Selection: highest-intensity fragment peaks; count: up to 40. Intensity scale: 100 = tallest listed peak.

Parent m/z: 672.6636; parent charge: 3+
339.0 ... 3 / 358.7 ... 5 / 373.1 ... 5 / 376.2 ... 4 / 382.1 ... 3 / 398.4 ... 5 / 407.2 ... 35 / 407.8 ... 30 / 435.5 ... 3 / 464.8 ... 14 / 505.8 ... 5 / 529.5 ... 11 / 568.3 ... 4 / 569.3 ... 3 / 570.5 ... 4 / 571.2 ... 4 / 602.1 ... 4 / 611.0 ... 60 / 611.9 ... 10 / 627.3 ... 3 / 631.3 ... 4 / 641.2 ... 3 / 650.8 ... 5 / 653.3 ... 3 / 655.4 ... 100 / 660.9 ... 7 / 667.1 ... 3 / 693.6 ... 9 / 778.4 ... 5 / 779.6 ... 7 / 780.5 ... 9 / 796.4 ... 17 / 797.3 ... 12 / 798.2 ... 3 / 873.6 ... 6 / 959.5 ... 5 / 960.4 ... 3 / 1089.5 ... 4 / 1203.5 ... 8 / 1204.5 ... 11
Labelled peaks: y1 = 376.2, y4^2+ = 358.7, y5^2+ = 407.2, y6^2+ = 464.8, y7^2+ = 529.5, y8^2+ = 611.0, b9 = 796.4, b10 = 959.5, b12 = 1203.5, b13^2+ = 650.8, b9-H2O = 778.4, b10 isotope = 960.4
Possible peptides:
1. EAAGEGPALYEDPPDQK[+229.1629] [99%]
PTMs: a TMT 6/10/11-plex tag on K17 | Elemental formula: C85[13C]4H135N20[15N]O32 | Monoisotopic mass: 2014.9687 Da | Precursor mass error: +0.2 ppm | Matched intensity: 39% | Cleavages seen: 6 of 16 | Protein match: DNA repair nuclease/redox regulator APEX1 (APEX1, P27695) | Taxon: Homo sapiens | Measured neutral mass: 2014.969 Da

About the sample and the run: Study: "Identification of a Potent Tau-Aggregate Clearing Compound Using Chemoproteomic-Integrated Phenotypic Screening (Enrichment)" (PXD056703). Species of origin: Homo sapiens. Digested with trypsin. These are CID spectra acquired on Orbitrap Fusion Lumos. Fragment masses are of low resolution, good to about 0.5 m/z.